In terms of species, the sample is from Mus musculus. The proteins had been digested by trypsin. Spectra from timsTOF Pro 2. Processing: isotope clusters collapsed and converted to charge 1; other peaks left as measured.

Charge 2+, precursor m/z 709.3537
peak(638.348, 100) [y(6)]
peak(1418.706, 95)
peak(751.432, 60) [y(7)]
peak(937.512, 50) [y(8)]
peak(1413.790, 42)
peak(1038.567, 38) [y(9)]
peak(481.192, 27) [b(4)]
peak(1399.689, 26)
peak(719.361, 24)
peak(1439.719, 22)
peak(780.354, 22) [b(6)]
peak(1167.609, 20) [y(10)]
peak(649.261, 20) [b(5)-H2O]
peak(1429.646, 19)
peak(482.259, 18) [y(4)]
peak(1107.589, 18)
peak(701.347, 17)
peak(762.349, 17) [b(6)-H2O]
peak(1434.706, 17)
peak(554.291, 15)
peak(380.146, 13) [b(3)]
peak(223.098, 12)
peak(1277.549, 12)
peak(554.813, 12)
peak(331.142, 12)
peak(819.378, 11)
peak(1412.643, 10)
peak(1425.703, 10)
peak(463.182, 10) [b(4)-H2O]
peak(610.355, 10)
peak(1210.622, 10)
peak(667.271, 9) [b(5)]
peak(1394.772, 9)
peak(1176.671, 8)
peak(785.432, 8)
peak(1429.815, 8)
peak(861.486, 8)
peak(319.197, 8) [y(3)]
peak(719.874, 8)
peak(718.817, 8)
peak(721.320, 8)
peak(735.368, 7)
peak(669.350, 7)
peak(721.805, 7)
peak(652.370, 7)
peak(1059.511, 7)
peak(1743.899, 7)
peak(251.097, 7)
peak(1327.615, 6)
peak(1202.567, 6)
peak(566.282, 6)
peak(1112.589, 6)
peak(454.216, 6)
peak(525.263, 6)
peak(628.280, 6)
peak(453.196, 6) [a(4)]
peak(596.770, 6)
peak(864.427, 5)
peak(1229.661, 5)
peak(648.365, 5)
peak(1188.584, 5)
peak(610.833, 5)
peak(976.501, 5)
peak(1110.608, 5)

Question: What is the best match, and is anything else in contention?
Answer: SYETWIGVYTAK
Confidence in the match: almost certain
Runners-up: none

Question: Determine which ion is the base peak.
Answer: The peak at m/z 638.348 is y(6): the last 6 residues (GVYTAK), charge 1+.

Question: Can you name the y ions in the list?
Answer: y3, y4, y6, y7, y8, y9 and y10.